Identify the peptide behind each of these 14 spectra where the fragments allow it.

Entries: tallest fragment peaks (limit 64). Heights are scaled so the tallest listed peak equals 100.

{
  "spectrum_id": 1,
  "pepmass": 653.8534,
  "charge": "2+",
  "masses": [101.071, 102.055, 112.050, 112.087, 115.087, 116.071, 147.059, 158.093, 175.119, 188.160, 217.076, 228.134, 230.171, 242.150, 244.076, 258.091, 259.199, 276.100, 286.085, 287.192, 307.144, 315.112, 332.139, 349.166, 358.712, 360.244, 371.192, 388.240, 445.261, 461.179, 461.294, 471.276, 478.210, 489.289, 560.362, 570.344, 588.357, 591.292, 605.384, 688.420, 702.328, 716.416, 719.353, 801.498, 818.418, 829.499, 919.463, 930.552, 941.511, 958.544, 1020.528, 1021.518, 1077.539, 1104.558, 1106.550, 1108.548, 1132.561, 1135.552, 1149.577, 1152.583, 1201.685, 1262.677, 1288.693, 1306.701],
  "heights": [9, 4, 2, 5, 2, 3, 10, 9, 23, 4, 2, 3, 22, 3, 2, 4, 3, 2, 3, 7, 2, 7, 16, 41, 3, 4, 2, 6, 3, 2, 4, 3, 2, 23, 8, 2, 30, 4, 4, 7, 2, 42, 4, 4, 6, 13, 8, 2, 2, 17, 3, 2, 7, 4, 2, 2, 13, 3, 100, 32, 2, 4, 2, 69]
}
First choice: [+229.1629]-GTTVQLEC[+71.0371]R
Probability correct: 99%
Protein: Neurofascin (Nfasc, Q810U3)
Peak identities: 1306.701 [precursor], 716.416 [b5], 349.166 [y2], 588.357 [b4], 175.119 [y1], 489.289 [b3], 230.171 [whole tag], 958.544 [b7], 332.139 [y2-NH3], 829.499 [b6], 158.093 [y1-NH3], 101.071 [immonium Q], 560.362 [a4], 919.463 [y7], 287.192 [b1], 688.420 [a5], 818.418 [y6], 388.240 [b2], 112.087 [immonium R-NH3], 591.292 [y4], 719.353 [y5], 360.244 [a2], 102.055 [immonium E], 461.294 [a3], 228.134 [int(VQ)], 259.199 [a1], 242.150 [int(QL)], 471.276 [b3-H2O], 478.210 [y3], 371.192 [int(QLE)], 930.552 [a7], 941.511 [b7-NH3], 702.328 [y5-NH3], 570.344 [b4-H2O], 461.179 [y3-NH3]

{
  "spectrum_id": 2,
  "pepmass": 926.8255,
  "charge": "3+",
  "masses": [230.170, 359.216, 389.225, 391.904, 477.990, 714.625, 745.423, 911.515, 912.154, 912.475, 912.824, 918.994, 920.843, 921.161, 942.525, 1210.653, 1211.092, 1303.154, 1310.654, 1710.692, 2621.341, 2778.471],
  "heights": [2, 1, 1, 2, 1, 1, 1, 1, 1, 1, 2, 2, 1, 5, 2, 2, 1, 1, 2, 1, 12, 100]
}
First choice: [+229.1629]-ETATLNC[+71.0371]QSSGSK[+229.1629]PAAQLTWR
Probability correct: 60%
Peak identities: 921.161 [precursor-NH3+++], 942.525 [y8], 918.994 [b13++], 1210.653 [y20++], 920.843 [precursor-H2O+++], 745.423 [b5], 359.216 [b1]

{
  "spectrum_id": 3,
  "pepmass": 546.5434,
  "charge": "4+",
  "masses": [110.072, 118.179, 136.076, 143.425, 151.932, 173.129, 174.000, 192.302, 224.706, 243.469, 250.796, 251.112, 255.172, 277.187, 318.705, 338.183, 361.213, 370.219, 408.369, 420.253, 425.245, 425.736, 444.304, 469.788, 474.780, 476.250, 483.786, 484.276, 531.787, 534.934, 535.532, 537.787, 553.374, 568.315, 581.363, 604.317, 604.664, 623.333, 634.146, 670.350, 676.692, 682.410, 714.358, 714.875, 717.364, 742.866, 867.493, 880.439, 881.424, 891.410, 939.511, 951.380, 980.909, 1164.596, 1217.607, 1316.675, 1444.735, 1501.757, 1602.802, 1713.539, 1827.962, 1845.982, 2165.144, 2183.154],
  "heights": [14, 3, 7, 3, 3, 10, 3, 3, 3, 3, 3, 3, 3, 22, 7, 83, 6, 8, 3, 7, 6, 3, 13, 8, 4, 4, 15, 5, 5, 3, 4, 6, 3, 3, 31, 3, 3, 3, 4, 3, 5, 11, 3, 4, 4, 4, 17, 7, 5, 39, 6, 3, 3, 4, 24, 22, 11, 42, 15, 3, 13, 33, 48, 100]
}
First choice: [+229.1629]-ITHTGQVYDEK[+229.1629]DYR
Probability correct: 99%
Protein: NADH dehydrogenase [ubiquinone] iron-sulfur protein 6, mitochondrial (Ndufs6, P52503)
Peak identities: 2183.154 [precursor], 338.183 [y2], 1501.757 [y10], 1845.982 [b12], 581.363 [b3], 1217.607 [y7], 1316.675 [y8], 867.493 [b6], 1602.802 [y11], 483.786 [b7++], 110.072 [immonium H], 1827.962 [b12-H2O], 444.304 [b2], 1444.735 [y9], 682.410 [b4], 370.219 [b5++], 136.076 [immonium Y], 939.511 [y5], 425.245 [b6-H2O++], 361.213 [b5-H2O++], 717.364 [int(DEK[+229.1629]D)], 474.780 [b7-H2O++], 742.866 [y10-NH3++], 714.358 [y9-NH3++], 534.934 [y11+++], 670.350 [b13+++], 425.736 [b6-NH3++], 553.374 [a3]

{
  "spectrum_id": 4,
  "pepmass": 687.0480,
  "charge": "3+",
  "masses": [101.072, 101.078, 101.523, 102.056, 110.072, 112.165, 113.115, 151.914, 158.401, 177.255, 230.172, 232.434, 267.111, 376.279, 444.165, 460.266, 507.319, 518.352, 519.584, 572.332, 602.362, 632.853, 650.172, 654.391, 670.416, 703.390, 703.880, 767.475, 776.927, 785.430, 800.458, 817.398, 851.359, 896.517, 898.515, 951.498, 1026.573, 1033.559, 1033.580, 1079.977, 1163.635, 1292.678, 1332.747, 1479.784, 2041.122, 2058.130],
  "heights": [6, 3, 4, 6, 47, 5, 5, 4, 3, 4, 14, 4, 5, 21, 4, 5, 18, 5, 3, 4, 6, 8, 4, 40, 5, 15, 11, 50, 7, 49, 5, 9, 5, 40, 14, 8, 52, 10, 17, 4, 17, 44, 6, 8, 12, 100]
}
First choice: [+229.1629]-ETPLDLQHELFMK[+229.1629]
Probability correct: 99%
Protein: Chitobiosyldiphosphodolichol beta-mannosyltransferase (Alg1, Q921Q3)
Peak identities: 1026.573 [b7], 767.475 [y4], 785.430 [b5], 110.072 [immonium H], 1292.678 [b9], 896.517 [y5], 654.391 [y3], 376.279 [y1], 507.319 [y2], 1033.580 [y6], 1163.635 [b8], 703.390 [b10++], 898.515 [b6], 230.172 [whole tag], 776.927 [b11++], 101.072 [immonium Q], 102.056 [immonium E], 460.266 [b2], 267.111 [int(HE)]

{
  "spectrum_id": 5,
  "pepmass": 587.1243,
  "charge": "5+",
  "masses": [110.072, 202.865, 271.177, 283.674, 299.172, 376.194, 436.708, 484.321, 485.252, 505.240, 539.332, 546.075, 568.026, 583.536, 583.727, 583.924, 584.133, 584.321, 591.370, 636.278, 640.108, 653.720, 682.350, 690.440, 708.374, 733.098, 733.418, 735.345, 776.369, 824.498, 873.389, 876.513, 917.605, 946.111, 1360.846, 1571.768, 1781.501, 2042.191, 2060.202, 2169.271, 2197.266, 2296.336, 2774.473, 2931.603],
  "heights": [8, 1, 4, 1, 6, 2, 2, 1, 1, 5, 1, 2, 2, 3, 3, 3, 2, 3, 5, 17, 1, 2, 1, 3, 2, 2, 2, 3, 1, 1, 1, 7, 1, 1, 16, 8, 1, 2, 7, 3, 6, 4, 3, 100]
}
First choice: [+229.1629]-K[+229.1629]SVDK[+229.1629]DPMLLSGTHVMEGSGR
Probability correct: 90%
Protein: Plasma membrane calcium-transporting ATPase 2 (Atp2b2, Q9R0K7)
Peak identities: 2931.603 [precursor], 636.278 [y6], 1360.846 [b6], 110.072 [immonium H], 1571.768 [y15], 2060.202 [b13], 2197.266 [b14], 505.240 [y5], 2296.336 [b15], 583.727 [precursor-NH3^5], 735.345 [y7], 583.924 [precursor-NH3^5 iso1], 2169.271 [a14], 436.708 [y8++], 376.194 [y4], 2042.191 [b13-H2O], 733.098 [b14+++], 653.720 [b12+++]

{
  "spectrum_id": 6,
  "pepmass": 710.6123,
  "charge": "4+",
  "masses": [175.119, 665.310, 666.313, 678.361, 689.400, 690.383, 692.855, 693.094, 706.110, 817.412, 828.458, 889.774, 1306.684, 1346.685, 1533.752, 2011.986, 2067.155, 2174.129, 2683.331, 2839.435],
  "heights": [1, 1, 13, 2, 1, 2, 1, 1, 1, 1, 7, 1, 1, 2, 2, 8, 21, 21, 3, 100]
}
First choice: [+229.1629]-FC[+71.0371]DPGK[+229.1629]EYRPC[+71.0371]DPQLVSER
Probability correct: 60%
Peak identities: 2839.435 [precursor], 2174.129 [y16], 666.313 [b3], 2011.986 [b12], 828.458 [y7], 1533.752 [y12], 175.119 [y1], 1306.684 [b7], 706.110 [precursor-H2O++++]

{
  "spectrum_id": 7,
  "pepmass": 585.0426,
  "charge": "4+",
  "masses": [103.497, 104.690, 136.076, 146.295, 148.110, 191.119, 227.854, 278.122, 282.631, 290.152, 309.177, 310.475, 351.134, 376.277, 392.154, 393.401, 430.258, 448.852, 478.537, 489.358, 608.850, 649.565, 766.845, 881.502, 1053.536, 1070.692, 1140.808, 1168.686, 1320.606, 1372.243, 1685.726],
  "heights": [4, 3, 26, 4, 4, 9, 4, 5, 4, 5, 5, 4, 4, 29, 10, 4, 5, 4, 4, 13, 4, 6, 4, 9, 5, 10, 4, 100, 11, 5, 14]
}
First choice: [+229.1629]-HVQSM[+15.9949]YEEAYSDYLK[+229.1629]
Probability correct: 90%
Protein: Tetraspanin-2 (Tspan2, Q922J6)
Peak identities: 376.277 [y1], 136.076 [immonium Y], 1685.726 [b12], 489.358 [y2], 1320.606 [b9]

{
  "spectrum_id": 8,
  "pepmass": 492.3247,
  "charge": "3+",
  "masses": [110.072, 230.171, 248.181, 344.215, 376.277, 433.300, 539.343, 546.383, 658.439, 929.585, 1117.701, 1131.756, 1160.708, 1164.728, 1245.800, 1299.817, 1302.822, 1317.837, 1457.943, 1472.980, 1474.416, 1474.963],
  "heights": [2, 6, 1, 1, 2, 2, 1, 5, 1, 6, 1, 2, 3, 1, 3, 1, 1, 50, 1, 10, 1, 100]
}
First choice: [+229.1629]-NLK[+229.1629]DLGK[+229.1629]
Probability correct: 90%
Protein: Isoform 2 of Synaptosomal-associated protein 25 (Snap25, P60879-2)
Peak identities: 1474.963 [precursor], 929.585 [b4], 230.171 [whole tag], 546.383 [y3], 376.277 [y1], 433.300 [y2], 1131.756 [y6], 344.215 [b1]

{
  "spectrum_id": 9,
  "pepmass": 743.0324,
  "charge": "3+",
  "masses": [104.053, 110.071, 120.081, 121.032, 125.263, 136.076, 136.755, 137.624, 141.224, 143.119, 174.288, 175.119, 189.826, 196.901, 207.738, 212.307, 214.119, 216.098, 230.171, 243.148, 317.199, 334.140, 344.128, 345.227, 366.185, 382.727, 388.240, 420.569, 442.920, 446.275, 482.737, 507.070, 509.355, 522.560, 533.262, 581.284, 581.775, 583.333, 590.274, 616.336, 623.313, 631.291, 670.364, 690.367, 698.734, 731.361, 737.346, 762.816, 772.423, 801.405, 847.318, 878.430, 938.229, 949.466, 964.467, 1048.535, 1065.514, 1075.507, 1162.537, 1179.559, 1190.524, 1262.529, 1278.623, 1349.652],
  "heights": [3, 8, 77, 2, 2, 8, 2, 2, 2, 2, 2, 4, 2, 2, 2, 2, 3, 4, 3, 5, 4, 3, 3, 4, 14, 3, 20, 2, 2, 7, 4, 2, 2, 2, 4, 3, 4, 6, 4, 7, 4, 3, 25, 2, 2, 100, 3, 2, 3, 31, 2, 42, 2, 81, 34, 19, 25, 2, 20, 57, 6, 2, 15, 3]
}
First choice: [+229.1629]-SAPMDFAVNTYMSHTGIR
Probability correct: 99%
Protein: Rho guanine nucleotide exchange factor 11 (Arhgef11, Q68FM7)
Peak identities: 731.361 [b5], 949.466 [b7], 120.081 [immonium F], 1179.559 [y10], 878.430 [b6], 964.467 [y8], 801.405 [y7], 1065.514 [y9], 670.364 [y6], 1162.537 [y10-NH3], 388.240 [b2], 1048.535 [b8], 1278.623 [y11], 136.076 [immonium Y], 110.071 [immonium H], 616.336 [b4], 446.275 [y4], 583.333 [y5], 345.227 [y3], 317.199 [b1], 533.262 [y9++], 482.737 [y8++], 581.775 [y10-NH3++], 175.119 [y1], 216.098 [int(NT)], 230.171 [whole tag], 581.284 [y10-H2O++], 104.053 [immonium M], 1349.652 [y12], 214.119 [int(VN)], 334.140 [int(DFA)], 344.128 [int(PMD)]

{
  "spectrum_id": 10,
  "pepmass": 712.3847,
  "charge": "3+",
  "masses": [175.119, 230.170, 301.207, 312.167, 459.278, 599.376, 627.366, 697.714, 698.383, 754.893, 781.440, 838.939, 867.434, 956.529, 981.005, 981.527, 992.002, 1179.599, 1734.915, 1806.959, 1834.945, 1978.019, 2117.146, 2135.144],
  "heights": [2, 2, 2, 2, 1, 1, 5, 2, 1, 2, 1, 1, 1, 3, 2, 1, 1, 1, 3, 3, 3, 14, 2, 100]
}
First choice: [+229.1629]-ATGPAPGPSVDRETVAAPGR
Probability correct: 90%
Protein: Microtubule-associated protein 6 (Map6, Q7TSJ2)
Peak identities: 2135.144 [precursor], 627.366 [b5], 1834.945 [y19], 1806.959 [b17], 956.529 [y9], 312.167 [y3-NH3], 175.119 [y1], 301.207 [b1], 754.893 [y15++], 981.005 [b19++], 230.170 [whole tag], 459.278 [b3], 781.440 [b7], 838.939 [y17++]

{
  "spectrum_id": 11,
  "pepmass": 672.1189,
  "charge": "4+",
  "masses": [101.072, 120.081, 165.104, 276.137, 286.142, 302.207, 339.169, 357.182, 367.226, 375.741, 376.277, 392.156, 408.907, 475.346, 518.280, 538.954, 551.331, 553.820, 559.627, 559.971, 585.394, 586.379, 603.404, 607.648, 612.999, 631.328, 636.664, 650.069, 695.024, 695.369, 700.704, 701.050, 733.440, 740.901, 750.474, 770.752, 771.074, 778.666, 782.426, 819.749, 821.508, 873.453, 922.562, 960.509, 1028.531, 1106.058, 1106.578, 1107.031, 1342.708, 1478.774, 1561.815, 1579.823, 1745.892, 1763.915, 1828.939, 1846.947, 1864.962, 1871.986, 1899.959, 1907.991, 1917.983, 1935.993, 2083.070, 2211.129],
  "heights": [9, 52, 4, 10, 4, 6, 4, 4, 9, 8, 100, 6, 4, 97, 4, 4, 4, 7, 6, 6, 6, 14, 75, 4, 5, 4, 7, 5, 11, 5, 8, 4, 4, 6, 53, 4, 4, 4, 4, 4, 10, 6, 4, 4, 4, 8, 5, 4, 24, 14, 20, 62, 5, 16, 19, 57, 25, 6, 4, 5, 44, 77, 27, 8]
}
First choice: [+229.1629]-YVHK[+229.1629]DETM[+15.9949]TPSTAFQVK[+229.1629]
Probability correct: 99%
Protein: Contactin-1 (Cntn1, P12960)
Peak identities: 376.277 [y1], 475.346 [y2], 1935.993 [b13], 603.404 [y3], 1579.823 [b9], 1846.947 [b12-H2O], 750.474 [y4], 120.081 [immonium F], 1917.983 [b13-H2O], 2083.070 [b14], 1864.962 [b12], 1561.815 [b9-H2O], 1763.915 [b11], 586.379 [y3-NH3], 1478.774 [b8], 695.024 [b14+++], 821.508 [y5], 276.137 [int(FQ)], 367.226 [y4-NH3++], 101.072 [immonium Q], 1106.058 [b15++], 2211.129 [b15], 375.741 [y4++], 553.820 [y8++], 1871.986 [b13-CH4SO], 559.627 [b10+++], 585.394 [y3-H2O], 873.453 [b11-H2O++], 302.207 [y3++], 1907.991 [a13], 1745.892 [b11-H2O], 922.562 [y6], 733.440 [y4-NH3], 286.142 [int(TPS)], 551.331 [b5++]

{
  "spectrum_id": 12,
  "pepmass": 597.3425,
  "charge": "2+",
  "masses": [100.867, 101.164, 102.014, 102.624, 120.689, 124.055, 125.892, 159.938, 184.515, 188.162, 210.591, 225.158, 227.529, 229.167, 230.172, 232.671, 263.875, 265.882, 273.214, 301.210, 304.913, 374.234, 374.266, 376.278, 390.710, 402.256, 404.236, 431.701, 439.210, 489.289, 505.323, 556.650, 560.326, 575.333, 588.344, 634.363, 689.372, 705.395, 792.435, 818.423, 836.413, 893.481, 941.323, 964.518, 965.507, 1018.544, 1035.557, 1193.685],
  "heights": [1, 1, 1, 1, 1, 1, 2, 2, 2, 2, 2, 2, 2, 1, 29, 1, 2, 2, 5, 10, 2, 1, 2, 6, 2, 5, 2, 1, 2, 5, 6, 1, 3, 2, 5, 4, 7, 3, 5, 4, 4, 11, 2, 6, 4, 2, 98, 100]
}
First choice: [+229.1629]-ATSAEEK[+229.1629]
Probability correct: 99%
Protein: Ankyrin-2 (Ank2, Q8C8R3)
Peak identities: 1193.685 [precursor], 230.172 [whole tag], 893.481 [y6], 301.210 [b1], 689.372 [b5], 376.278 [y1], 505.323 [y2], 273.214 [a1], 402.256 [b2], 792.435 [y5], 489.289 [b3], 588.344 [precursor-H2O++], 818.423 [b6], 634.363 [y3], 705.395 [y4], 560.326 [b4], 374.266 [a2]

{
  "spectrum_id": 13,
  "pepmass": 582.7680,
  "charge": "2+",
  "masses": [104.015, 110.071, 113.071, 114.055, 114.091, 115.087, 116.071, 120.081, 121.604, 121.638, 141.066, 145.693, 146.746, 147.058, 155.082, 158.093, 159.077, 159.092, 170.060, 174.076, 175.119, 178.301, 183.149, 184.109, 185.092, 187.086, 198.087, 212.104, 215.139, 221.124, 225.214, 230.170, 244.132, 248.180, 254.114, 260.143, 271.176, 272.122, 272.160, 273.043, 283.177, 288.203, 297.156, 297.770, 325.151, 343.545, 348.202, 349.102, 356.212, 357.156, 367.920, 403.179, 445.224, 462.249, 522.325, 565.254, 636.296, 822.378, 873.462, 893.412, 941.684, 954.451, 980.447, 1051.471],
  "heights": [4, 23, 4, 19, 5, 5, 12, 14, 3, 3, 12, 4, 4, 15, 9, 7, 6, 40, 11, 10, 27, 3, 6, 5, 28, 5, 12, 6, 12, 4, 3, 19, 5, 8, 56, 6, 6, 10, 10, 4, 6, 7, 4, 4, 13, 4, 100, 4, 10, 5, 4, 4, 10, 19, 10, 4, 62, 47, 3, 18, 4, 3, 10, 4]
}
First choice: [+42.0106]-AASAWC[+71.0371]C[+71.0371]LR
Probability correct: 99%
Protein: SPRY domain-containing protein 7 (Spryd7, Q3TFQ1)
Peak identities: 636.296 [y4], 254.114 [b3-H2O], 822.378 [y5], 159.092 [immonium W], 185.092 [b2], 175.119 [y1], 462.249 [y3], 114.055 [b1], 893.412 [y6], 325.151 [b4-H2O], 141.066 [int(AS-H2O)], 980.447 [y7], 445.224 [y3-NH3], 272.122 [b3], 288.203 [y2], 158.093 [y1-NH3], 159.077 [int(AS)], 271.176 [y2-NH3], 244.132 [a3], 349.102 [int(C[+71.0371]C[+71.0371])], 1051.471 [y8], 403.179 [y5-NH3++]

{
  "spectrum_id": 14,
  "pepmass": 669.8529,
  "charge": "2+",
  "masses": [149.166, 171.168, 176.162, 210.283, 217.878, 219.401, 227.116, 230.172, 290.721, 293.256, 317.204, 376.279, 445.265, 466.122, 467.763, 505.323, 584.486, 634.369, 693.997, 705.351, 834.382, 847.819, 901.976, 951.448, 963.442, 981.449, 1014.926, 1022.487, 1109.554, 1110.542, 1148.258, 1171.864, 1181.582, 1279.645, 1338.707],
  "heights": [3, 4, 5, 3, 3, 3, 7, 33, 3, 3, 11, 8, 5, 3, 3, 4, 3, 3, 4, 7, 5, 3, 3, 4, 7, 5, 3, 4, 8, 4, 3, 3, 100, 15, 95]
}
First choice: [+229.1629]-SQMEEEK[+229.1629]
Probability correct: 90%
Peak identities: 1338.707 [precursor], 230.172 [whole tag], 317.204 [b1], 376.279 [y1], 705.351 [b4], 963.442 [b6], 445.265 [b2], 834.382 [b5], 505.323 [y2], 634.369 [y3]

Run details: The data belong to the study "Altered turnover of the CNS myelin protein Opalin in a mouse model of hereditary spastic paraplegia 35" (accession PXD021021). The sample derives from Mus musculus. Digest: trypsin. Acquisition was done on LTQ Orbitrap Velos. Fragment m/z values are singly charged equivalents where a charge could be assigned, and as recorded otherwise.